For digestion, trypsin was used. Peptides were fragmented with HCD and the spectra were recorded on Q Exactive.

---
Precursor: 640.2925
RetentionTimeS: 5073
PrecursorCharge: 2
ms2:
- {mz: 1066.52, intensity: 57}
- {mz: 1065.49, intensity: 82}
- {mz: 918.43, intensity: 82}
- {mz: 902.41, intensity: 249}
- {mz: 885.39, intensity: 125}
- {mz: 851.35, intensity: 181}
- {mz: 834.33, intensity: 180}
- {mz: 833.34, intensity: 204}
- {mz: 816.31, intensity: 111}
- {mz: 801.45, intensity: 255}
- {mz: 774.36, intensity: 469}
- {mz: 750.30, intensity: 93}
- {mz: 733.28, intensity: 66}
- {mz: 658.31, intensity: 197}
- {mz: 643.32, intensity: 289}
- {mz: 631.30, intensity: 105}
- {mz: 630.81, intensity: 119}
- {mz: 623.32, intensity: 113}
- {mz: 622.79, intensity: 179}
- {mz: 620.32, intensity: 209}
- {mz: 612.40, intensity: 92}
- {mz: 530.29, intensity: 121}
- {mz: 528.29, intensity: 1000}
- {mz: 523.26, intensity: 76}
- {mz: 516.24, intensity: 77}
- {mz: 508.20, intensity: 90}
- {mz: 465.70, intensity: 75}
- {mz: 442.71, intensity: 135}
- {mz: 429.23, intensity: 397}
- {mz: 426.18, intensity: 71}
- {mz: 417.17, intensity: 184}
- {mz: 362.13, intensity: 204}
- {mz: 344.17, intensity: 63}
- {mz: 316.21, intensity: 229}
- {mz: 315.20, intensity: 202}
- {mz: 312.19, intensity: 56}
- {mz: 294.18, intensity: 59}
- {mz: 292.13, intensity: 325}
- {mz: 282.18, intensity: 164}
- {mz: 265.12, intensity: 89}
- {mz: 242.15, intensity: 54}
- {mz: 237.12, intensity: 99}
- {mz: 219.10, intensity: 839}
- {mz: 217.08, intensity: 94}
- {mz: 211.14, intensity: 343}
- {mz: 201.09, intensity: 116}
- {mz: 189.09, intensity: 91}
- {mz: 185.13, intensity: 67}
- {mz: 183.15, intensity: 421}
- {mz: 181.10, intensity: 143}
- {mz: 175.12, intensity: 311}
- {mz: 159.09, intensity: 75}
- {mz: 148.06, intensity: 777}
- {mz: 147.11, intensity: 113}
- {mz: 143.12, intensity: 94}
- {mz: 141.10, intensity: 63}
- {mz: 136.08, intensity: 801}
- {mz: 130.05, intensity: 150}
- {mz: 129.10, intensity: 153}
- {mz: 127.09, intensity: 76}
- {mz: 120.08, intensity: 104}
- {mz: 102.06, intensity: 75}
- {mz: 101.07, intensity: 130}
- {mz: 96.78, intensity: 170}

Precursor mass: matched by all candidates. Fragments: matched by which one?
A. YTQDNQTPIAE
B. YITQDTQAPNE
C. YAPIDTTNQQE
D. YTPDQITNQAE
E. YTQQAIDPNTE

Best fit: A
The matched b and y ions number 8 for A, 1 for B, 1 for C, 4 for D and 2 for E.

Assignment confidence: 0.99
Interpreted peaks:
m/z 148.06: y1
m/z 219.10: y2
m/z 429.23: y4
m/z 530.29: y5
m/z 265.12: b2
m/z 508.20: b4
m/z 750.30: b6
m/z 851.35: b7
m/z 130.05: y1-H2O
m/z 201.09: y2-H2O
m/z 733.28: b6-NH3
m/z 833.34: b7-H2O
m/z 834.33: b7-NH3
m/z 237.12: a2
m/z 282.18: int PIA
m/z 294.18: int TPI-H2O
m/z 312.19: int TPI
m/z 101.07: immonium Q
m/z 102.06: immonium E
m/z 136.08: immonium Y